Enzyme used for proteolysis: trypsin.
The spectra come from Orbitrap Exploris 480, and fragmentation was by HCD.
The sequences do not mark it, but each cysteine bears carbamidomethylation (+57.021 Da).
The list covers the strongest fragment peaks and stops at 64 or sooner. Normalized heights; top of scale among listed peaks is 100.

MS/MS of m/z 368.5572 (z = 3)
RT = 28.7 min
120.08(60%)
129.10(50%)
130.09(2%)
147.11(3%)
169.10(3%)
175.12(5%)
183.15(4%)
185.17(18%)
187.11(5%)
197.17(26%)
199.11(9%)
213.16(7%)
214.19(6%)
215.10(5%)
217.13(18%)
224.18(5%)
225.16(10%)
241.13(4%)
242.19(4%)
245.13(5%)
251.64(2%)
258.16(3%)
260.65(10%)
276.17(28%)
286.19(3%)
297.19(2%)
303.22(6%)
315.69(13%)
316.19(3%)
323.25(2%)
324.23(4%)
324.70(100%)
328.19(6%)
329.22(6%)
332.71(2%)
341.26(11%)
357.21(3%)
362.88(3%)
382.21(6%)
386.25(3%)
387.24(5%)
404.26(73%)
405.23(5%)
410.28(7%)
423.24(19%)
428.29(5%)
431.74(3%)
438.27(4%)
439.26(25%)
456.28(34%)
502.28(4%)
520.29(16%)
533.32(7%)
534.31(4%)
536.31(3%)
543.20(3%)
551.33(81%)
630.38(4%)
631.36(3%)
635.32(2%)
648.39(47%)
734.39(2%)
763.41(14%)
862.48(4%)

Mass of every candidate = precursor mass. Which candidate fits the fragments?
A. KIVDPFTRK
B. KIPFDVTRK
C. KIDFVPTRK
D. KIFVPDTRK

KIVDPFTRK, option A.

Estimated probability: 99%
Fragment annotation: 324.70 -> y5^2+, 551.33 -> y4, 404.26 -> y3, 120.08 -> immonium F, 129.10 -> y1-H2O, 648.39 -> y5, 456.28 -> b4, 276.17 -> y4^2+, 439.26 -> b4-NH3, 185.17 -> int IV-CO, 217.13 -> int PF-CO, 763.41 -> y6, 315.69 -> y5-H2O^2+, 341.26 -> b3, 225.16 -> b2-NH3, 213.16 -> int IV, 533.32 -> y4-H2O, 303.22 -> y2, 382.21 -> y6^2+, 214.19 -> a2, 328.19 -> int IVD, 387.24 -> y3-NH3, 187.11 -> int VD-CO, 224.18 -> b2-H2O, 215.10 -> int VD, 428.29 -> a4, 245.13 -> int PF, 405.23 -> int FTR, 534.31 -> y4-NH3, 862.48 -> y7, 324.23 -> b3-NH3, 242.19 -> b2, 502.28 -> int PFTR, 438.27 -> b4-H2O, 630.38 -> y5-H2O, 286.19 -> y2-NH3, 536.31 -> b5-NH3, 386.25 -> y3-H2O, 631.36 -> y5-NH3, 316.19 -> y5-NH3^2+, 258.16 -> int TR, 431.74 -> y7^2+, 147.11 -> y1, 362.88 -> precursor-NH3^3+, 323.25 -> b3-H2O, 130.09 -> y1-NH3